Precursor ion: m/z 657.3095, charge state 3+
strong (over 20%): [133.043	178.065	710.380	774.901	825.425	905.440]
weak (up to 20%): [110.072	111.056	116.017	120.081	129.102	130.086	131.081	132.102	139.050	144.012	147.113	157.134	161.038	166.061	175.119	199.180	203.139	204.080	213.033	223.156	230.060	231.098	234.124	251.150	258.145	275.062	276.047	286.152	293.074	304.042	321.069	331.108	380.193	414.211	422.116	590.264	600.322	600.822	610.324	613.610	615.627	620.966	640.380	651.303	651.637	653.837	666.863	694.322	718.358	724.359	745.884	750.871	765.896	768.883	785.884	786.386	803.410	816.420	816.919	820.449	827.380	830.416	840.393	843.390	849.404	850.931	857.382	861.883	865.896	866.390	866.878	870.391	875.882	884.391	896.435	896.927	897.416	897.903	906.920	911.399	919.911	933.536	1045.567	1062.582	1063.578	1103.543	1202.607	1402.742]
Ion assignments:
132.102 y1
203.139 y2
694.322 y6
610.324 y10++
666.863 y11++
710.380 y12++
774.901 y13++
825.425 y14++
905.440 y15++
321.069 b2
422.116 b3
884.391 b14++
919.911 b15++
1103.543 y9-NH3
1202.607 y10-NH3
765.896 y13-H2O++
816.420 y14-H2O++
816.919 y14-NH3++
896.435 y15-H2O++
896.927 y15-NH3++
875.882 b14-NH3++
911.399 b15-NH3++
133.043 a1
293.074 a2
651.303 precursor-H2O+++
651.637 precursor-NH3+++
231.098 internal TE
120.081 imm F
Sequence: C(cam)C(cam)TESLVNRRPC(cam)FSAL
Chance of being right: 99%
Next best: none
Molecular formula: C80H132N26O26S3
Precursor error: +5.0 ppm
Intensity explained: 58%
Cleavages seen: 9 of 15
Protein: Albumin (ALB, P02768)
Position in protein: 500-515
Organism: Homo sapiens
Neutral mass: 1968.907 Da
Residues whose order the peaks leave open: V7-R10, P11-S14

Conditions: Derived from Homo sapiens. Experimental condition: material: stimulated saliva; extract: LysC and trypsin digest; method: nano-LC C18 reversed phase, Q Exactive HF, top12 DDA HCD. Peptides were fragmented with HCD.